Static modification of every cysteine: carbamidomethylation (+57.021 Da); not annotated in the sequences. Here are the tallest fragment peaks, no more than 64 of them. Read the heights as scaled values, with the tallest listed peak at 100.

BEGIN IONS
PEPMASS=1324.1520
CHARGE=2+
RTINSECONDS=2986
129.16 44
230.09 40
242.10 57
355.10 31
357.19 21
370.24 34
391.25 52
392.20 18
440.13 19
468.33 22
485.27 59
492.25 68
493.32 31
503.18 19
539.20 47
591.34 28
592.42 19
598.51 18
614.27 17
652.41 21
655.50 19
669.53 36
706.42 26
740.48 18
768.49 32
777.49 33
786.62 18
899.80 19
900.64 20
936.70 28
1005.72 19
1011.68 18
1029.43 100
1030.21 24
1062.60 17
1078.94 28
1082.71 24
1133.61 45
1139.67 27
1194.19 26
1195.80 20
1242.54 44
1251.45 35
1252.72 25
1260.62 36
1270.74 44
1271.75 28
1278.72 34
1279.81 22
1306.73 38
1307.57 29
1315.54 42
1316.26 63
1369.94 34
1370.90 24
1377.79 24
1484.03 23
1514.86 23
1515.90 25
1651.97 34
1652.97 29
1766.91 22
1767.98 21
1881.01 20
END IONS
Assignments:
242.10: b2
370.24: b3
391.25: y3
392.20: y3+i
468.33: b4-NH3
485.27: b4
492.25: y4
493.32: y4+i
591.34: y5
598.51: b5
652.41: b6-NH3
669.53: b6
706.42: y6
740.48: a7
768.49: b7
777.49: y7
900.64: b16²⁺
1133.61: b10
1139.67: y21²⁺
1252.72: b11-H2O
1270.74: b11
1271.75: b11+i
1278.72: y12
1279.81: y12+i
1315.54: prec-H2O²⁺
1377.79: y13
1514.86: y14
1515.90: y14+i
1651.97: y15
1652.97: y15+i
1766.91: y16
1767.98: y16+i
Best match: LQQDLAVIDHHVNSTQAADVTKDE (prob. 99%)
Modifications: none
Calculated monoisotopic mass: 2646.2885 Da
Intensity explained: 51%
Bond coverage: 17 of 23
Protein: Uncharacterized protein (TGME49_252630, A0A125YXK6)
Species: Toxoplasma gondii
Precursor neutral mass: 2646.289 Da
Order taken from the database: L1-Q2, N13-Q16, K22-E24

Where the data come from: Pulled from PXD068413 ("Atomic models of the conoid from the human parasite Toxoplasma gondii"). The sample was taken from Toxoplasma gondii. The digest was prepared with trypsin. Data acquired on Orbitrap Eclipse. Fragment m/z values are accurate only to about 0.5.